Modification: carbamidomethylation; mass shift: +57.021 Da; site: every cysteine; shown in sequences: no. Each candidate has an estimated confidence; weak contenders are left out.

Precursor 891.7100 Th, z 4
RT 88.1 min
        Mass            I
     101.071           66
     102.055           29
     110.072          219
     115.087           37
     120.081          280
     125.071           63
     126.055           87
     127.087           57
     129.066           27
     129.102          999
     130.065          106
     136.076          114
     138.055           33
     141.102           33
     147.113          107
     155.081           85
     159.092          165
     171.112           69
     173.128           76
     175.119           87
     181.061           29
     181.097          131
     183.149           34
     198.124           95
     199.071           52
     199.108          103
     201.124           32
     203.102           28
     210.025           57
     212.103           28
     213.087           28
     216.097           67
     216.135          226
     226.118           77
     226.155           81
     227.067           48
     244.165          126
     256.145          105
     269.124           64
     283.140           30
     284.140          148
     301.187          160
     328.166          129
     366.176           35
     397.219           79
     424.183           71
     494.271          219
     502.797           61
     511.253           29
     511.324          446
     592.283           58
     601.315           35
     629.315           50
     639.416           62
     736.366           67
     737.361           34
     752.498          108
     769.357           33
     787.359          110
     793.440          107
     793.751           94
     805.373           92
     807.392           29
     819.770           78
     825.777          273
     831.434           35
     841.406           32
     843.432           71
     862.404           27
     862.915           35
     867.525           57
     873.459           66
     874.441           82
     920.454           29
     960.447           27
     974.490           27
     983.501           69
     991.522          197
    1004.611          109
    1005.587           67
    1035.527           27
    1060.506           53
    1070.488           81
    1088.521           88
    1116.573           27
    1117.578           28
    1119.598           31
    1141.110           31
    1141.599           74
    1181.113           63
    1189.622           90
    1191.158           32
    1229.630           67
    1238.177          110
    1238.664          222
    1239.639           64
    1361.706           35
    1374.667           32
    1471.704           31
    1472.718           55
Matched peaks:
147.113,y1
244.165,y2
301.187,y3
511.324,y5
639.416,y6
752.498,y7
867.525,y8
502.797,y9^2
1119.598,y10
1361.706,y12
991.522,y18^2
1141.110,y21^2
1189.622,y22^2
793.440,y22^3
1238.177,y23^2
825.777,y23^3
805.373,b7
1088.521,b9
129.102,y1-18
226.155,y2-18
1181.113,y22-17^2
1229.630,y23-17^2
227.067,b2-18
787.359,b7-18
1070.488,b9-18
874.441,b16-18^2
102.055,a1
1060.506,a9
269.124,int PGN
366.176,int HDL
397.219,int PGNK
494.271,int HDLK
101.071,Q immonium
110.072,H immonium
120.081,F immonium
159.092,W immonium
Suggested sequence: EDSKPTFPWPPGNKPSLHSVNQDHDLKPLGPK as its M+1 isotope [high]
Mods: none
Molecular formula: C161H244N44O48
Calculated monoisotopic mass: 3561.8005 Da
Intensity explained: 55%
Backbone bonds with an ion: 15 of 31
Neutral mass: 3562.811 Da (M+1 peak)

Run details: Derived from Homo sapiens. Recorded for this sample: material: peripheral blood mononuclear cells; treatment: inflammatory stimulation plus dexamethasone; extract: nuclear proteins; method: Q Exactive LC-MS/MS. Protease used: trypsin. The fragments were produced by HCD.